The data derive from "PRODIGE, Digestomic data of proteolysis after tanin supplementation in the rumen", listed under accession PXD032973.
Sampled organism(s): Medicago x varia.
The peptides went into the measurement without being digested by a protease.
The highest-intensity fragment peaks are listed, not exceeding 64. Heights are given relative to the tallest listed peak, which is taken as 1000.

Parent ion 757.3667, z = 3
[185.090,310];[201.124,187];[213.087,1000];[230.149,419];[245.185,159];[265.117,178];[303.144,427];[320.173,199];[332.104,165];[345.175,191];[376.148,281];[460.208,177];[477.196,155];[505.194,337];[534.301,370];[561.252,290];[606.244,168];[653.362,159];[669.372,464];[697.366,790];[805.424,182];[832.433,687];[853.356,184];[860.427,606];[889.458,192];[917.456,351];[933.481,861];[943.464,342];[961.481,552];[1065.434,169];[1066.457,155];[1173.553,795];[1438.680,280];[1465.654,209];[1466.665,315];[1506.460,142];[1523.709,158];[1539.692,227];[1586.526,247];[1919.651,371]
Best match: YRLTYYTPDYETKDTDIL
Certainty: good
Competing matches: none
Elemental formula: C104H152N22O35
Theoretical neutral mass: 2269.0790 Da
Error: -0.3 ppm
Order not fixed by the main ion series: Y1-R2, L3-T4, P8-D9, Y10-E11, T12-D16
Fragment matches: 933.48 (a7), 1173.55 (b9), 697.37 (b5), 832.43 (a6), 860.43 (b6), 961.48 (b7), 669.37 (a5), 303.14 (b2-NH3), 534.30 (b4), 917.46 (y8-NH3), 943.46 (b7-H2O), 505.19 (internal-PDYE), 1466.67 (b11 isotope), 376.15 (internal-PDY), 1465.65 (b11), 320.17 (b2), 345.18 (internal-TKD), 805.42 (y7), 245.19 (y2), 477.20 (internal-YTPD)